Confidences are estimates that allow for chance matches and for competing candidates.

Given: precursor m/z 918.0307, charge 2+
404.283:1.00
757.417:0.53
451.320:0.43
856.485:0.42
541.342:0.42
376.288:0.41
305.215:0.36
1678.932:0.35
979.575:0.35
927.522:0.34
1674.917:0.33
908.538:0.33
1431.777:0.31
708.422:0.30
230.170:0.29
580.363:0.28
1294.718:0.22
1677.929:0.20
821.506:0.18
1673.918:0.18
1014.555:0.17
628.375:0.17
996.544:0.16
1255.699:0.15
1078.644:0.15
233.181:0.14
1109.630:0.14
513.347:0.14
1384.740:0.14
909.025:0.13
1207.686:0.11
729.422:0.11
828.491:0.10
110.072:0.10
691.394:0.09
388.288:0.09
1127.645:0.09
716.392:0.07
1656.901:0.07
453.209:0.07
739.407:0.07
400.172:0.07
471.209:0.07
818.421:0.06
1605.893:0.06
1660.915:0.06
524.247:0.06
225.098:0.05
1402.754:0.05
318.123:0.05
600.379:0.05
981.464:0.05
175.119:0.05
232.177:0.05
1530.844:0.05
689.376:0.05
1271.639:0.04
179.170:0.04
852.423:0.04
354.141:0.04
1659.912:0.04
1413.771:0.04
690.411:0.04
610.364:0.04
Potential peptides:
1. [+304.2071]-VHSEVASLQEK[+304.2071] [0.99]
Modified residues: a TMTpro tag on the N-terminus and a TMTpro tag on K11 | Calculated mass: 1834.0446 Da | Intensity explained: 77% | Bond coverage: 10 of 10 | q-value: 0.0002 | Protein: Acyl-coenzyme A thioesterase 9, mitochondrial (ACOT9, Q9Y305) | Position in protein: 373-383 | Protein's organism: Homo sapiens | Residues whose order the peaks leave open: none
Identified fragments: 404.283 [b1] | 757.417 [b4] | 451.320 [y1] | 856.485 [b5] | 541.342 [b2] | 376.288 [a1] | 305.215 [intact tag] | 979.575 [y6] | 927.522 [b6] | 908.538 [y5] | 1431.777 [y10] | 708.422 [y3] | 580.363 [y2] | 1294.718 [y9] | 821.506 [y4] | 1014.555 [b7] | 628.375 [b3] | 996.544 [b7-H2O] | 1255.699 [b9] | 1078.644 [y7] | 1109.630 [b8-H2O] | 513.347 [a2] | 1384.740 [b10] | 909.025 [precursor-H2O(2+)] | 1207.686 [y8] | 729.422 [a4] | 828.491 [a5] | 110.072 [immonium H] | 691.394 [y3-NH3] | 1127.645 [b8] | 716.392 [y10(2+)] | 453.209 [int. HSEV] | 739.407 [b4-H2O] | 225.098 [int. HS] | 600.379 [a3] | 354.141 [int. HSE] | 1413.771 [y10-H2O] | 690.411 [y3-H2O] | 610.364 [b3-H2O]

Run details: Sample conditions: organism: Homo sapiens; influenza A virus; strain: A549; material: cells; fraction: F13. Proteins were cut into peptides with trypsin. The technique used to fragment the peptides was HCD.